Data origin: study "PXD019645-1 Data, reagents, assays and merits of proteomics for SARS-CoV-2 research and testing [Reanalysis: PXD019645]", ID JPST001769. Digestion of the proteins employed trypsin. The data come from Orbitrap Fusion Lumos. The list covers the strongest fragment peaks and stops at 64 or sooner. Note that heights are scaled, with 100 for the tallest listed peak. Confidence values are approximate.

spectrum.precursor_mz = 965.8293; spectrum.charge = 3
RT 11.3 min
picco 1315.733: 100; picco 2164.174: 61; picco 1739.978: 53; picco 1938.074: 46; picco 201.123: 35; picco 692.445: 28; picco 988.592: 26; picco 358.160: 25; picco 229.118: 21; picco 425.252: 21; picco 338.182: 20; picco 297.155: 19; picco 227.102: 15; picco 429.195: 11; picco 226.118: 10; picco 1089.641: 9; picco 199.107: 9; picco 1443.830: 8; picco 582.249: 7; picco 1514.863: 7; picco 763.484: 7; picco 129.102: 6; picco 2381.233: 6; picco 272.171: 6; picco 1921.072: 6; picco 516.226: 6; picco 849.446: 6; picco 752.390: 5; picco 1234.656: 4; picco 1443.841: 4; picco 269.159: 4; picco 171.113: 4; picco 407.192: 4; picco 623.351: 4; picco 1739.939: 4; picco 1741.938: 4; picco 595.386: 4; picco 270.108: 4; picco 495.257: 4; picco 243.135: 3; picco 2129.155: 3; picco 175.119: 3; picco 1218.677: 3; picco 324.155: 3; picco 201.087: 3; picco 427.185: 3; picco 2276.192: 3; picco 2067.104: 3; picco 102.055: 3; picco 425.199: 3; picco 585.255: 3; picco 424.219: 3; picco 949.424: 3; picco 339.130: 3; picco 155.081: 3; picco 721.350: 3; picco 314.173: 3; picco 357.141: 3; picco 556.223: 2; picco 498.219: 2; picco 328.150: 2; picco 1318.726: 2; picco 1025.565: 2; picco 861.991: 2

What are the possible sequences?
  DLEASSEPEPTPGAAKPETPQAPPLLPR, 0.99

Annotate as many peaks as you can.
102.06 → immonium E
155.08 → int(PG)
171.11 → int(PT-CO)
175.12 → y1
199.11 → int(PT)
201.09 → int(EA)
201.12 → a2
226.12 → int(PQ)
227.10 → int(EP)
229.12 → b2
243.14 → int(LE)
272.17 → y2
297.16 → int(PQA)
314.17 → int(LEA)
324.16 → int(PEP)
328.15 → int(EPT)
358.16 → b3
424.22 → int(PTPGA)
425.20 → int(PEPT)
425.25 → int(PGAAK)
429.20 → b4
495.26 → int(PTPGAA)
498.22 → b5-H2O
516.23 → b5
585.26 → b6-H2O
595.39 → y5
692.45 → y6
763.48 → y7
988.59 → y9
1089.64 → y10
1218.68 → y11
1315.73 → y12
1443.83 → y13
1514.86 → y14
1739.98 → y17
1938.07 → y19
2067.10 → y20
2164.17 → y21
2276.19 → y22-NH3

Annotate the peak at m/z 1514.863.
The identity of the m/z 1514.863 peak is y14: the last 14 residues (AKPETPQAPPLLPR), charge 1+.

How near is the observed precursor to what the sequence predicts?
The calculated m/z comes out at 965.8293, for an error of 0.0 ppm.

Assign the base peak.
The m/z 1315.733 peak is y12, meaning the last 12 residues (PETPQAPPLLPR), charge 1+.